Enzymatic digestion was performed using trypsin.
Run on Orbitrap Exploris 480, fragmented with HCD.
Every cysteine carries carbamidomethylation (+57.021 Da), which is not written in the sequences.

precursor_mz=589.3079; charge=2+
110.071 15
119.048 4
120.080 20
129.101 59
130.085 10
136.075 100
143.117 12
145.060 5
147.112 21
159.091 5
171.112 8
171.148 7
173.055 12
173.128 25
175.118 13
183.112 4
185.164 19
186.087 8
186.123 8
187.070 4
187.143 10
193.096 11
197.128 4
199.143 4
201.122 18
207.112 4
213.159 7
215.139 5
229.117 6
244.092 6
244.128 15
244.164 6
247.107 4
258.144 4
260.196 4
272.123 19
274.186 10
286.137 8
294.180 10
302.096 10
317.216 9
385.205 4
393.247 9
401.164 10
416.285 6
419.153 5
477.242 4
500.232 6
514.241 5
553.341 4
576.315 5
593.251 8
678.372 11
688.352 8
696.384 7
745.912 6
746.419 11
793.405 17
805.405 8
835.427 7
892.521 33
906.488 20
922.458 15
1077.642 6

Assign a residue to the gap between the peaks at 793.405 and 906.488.
The observed gap, 113.083, agrees with the residue mass of leucine or isoleucine (L/I), 113.084.

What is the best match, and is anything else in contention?
DGVLDGEVVFK
Posterior probability: 99%
Lower-ranked matches: none found

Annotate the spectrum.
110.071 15 none
119.048 4 none
120.080 20 imm(F)
129.101 59 y1-H2O
130.085 10 y1-NH3
136.075 100 none
143.117 12 none
145.060 5 a2
147.112 21 y1
159.091 5 none
171.112 8 none
171.148 7 none
173.055 12 b2
173.128 25 none
175.118 13 none
183.112 4 none
185.164 19 none
186.087 8 none
186.123 8 none
187.070 4 none
187.143 10 none
193.096 11 none
197.128 4 none
199.143 4 none
201.122 18 none
207.112 4 none
213.159 7 none
215.139 5 none
229.117 6 none
244.092 6 none
244.128 15 a3
244.164 6 none
247.107 4 none
258.144 4 none
260.196 4 none
272.123 19 b3
274.186 10 none
286.137 8 int(LDG)
294.180 10 y2
302.096 10 int(DGE)
317.216 9 none
385.205 4 b4
393.247 9 y3
401.164 10 int(DGEV)
416.285 6 none
419.153 5 none
477.242 4 none
500.232 6 b5
514.241 5 none
553.341 4 none
576.315 5 none
593.251 8 none
678.372 11 y6
688.352 8 none
696.384 7 none
745.912 6 none
746.419 11 none
793.405 17 y7
805.405 8 none
835.427 7 none
892.521 33 none
906.488 20 y8
922.458 15 none
1077.642 6 none
Further peaks fit a co-eluting peptide: VLKDEGYIDGYTVVANEGKPELHVGLK (5+), giving b2 (213.159) | y2 (260.196) | y3 (317.216) | y4 (416.285) | y5 (553.341) | b7 (805.405) | y8 (892.521) | y10 (1077.642)